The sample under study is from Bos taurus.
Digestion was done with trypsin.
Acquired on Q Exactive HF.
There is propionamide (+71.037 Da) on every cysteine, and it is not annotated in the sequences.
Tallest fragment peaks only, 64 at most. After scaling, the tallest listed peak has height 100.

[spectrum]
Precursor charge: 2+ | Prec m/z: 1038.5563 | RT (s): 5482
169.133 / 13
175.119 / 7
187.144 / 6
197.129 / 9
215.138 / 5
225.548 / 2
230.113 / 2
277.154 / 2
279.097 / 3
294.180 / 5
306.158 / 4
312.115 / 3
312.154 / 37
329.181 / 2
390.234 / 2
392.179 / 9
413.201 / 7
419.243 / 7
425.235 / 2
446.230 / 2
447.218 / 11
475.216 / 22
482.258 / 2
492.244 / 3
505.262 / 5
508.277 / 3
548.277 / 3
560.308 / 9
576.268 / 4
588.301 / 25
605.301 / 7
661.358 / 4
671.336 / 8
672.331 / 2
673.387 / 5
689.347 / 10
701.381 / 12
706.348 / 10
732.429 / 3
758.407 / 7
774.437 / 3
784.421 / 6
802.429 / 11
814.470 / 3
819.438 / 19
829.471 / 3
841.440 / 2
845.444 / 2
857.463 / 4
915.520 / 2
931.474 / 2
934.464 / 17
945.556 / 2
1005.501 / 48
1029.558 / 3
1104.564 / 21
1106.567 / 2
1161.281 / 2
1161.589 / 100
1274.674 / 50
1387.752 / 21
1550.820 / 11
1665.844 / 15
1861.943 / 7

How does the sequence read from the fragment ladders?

For precursor m/z 1038.5563 and charge 2+: neutral mass 2075.098 Da.

y-ion ladder, read starting at the C-terminus, from H2O plus a proton (19.018):
y1 175.119: +156.101 = R
y2 306.158: +131.039 = M
y3 419.243: +113.085 = L/I
y4 548.277: +129.034 = E
y5 605.301: +57.024 = G
y6 706.348: +101.047 = T
y7 819.438: +113.090 = L/I
y8 934.464: +115.026 = D
y9 1005.501: +71.037 = A
y10 1104.564: +99.063 = V
y11 1161.589: +57.025 = G
y12 1274.674: +113.085 = L/I
y13 1387.752: +113.078 = L/I
y14 1550.820: +163.068 = Y
y15 1665.844: +115.024 = D
Difference between MH+ and the last y ion: 410.26 = a gap of unknown composition

Reading from the N-terminal end, the b series starts at a proton (1.007):
b2 215.138: +214.131 = a gap that fits L/I + T (order open)
b(n) 689.347: +474.209 = a gap of unknown composition
b(n) 802.429: +113.082 = L/I
b(n) 915.520: +113.091 = L/I

The complement of y 1665.844 lies 196.13 from b 215.138: a gap that fits P + V (order open)

Result: [gap 214.131][gap 196.13]DYLLGVADLTGELMR, incomplete where a mass is shown. I and L are not distinguished.

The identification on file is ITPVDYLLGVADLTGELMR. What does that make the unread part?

- IT: calculated 214.132, observed 214.131
- PV: calculated 196.121, observed 196.13
The whole peptide comes to 2075.097 Da, against 2075.098 measured.

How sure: very high
What each peak is: y11 = 1161.589; y12 = 1274.674; y9 = 1005.501; internal PVD = 312.154; internal PVDYL = 588.301; internal PVDY = 475.216; y10 = 1104.564; y13 = 1387.752; y7 = 819.438; y8 = 934.464; y15 = 1665.844; internal PVDYLL = 701.381; b7 = 802.429; y14 = 1550.820; b6 = 689.347; y6 = 706.348; b2-H2O = 197.129; internal DYL = 392.179; b6-H2O = 671.336; y5 = 605.301; y1 = 175.119; internal TPVD = 413.201; y3 = 419.243; y17 = 1861.943; b7-H2O = 784.421; a2 = 187.144; b2 = 215.138; b3-H2O = 294.180; internal DYLL = 505.262; y2 = 306.158; a6 = 661.358; y4 = 548.277; internal DY = 279.097; b5-H2O = 508.277; a7 = 774.437; precursor-H2O++ = 1029.558; internal YLL = 390.234; b8 = 915.520; internal YL = 277.154; y17++ = 931.474